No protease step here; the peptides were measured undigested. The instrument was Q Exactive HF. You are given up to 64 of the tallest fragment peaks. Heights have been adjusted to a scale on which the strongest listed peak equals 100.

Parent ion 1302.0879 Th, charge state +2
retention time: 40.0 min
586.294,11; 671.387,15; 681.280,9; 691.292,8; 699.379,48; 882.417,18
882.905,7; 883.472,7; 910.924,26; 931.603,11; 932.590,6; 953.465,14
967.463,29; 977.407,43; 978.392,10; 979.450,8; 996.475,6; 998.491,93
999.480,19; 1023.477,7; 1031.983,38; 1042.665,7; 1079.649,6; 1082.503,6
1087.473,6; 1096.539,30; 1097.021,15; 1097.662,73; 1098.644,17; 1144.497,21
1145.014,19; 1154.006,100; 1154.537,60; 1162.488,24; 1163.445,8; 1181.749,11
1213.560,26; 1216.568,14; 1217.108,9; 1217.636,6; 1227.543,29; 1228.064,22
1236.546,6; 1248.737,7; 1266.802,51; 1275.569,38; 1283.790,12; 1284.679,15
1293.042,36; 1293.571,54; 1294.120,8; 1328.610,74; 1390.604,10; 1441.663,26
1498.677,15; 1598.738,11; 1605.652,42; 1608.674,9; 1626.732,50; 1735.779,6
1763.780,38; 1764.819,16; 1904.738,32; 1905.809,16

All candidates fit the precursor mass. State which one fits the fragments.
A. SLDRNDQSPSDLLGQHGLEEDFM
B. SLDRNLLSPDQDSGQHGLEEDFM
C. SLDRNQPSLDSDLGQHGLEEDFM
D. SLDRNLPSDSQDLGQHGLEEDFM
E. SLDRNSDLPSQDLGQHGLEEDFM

D; SLDRNLPSDSQDLGQHGLEEDFM. Matching b and y ions: 17 for A, 17 for B, 19 for C, 24 for D and 21 for E.

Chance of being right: 99%
Annotation:
977.407  y8
1162.488  y10 +GQ
1275.569  y11 +L
1390.604  y12 +D
1605.652  y14 +SQ
1904.738  y17 +PSD
1144.497  y20^2+ +RNL
586.294  b5
699.379  b6 +L
883.472  b8 +PS
998.491  b9 +D
1213.560  b11 +SQ
1328.610  b12 +D
1441.663  b13 +L
1498.677  b14 +G
1626.732  b15 +Q
1763.780  b16 +H
882.417  b16^2+
910.924  b17^2+ +G
967.463  b18^2+ +L
1031.983  b19^2+ +E
1096.539  b20^2+ +E
1154.006  b21^2+ +D
1227.543  b22^2+ +F
1087.473  y9-H2O
1023.477  b19-NH3^2+
1145.014  b21-H2O^2+
671.387  a6
1293.042  precursor-H2O^2+
1293.571  precursor-NH3^2+
882.905  b16^2+ isotope
999.480  b9 isotope
1228.064  b22^2+ isotope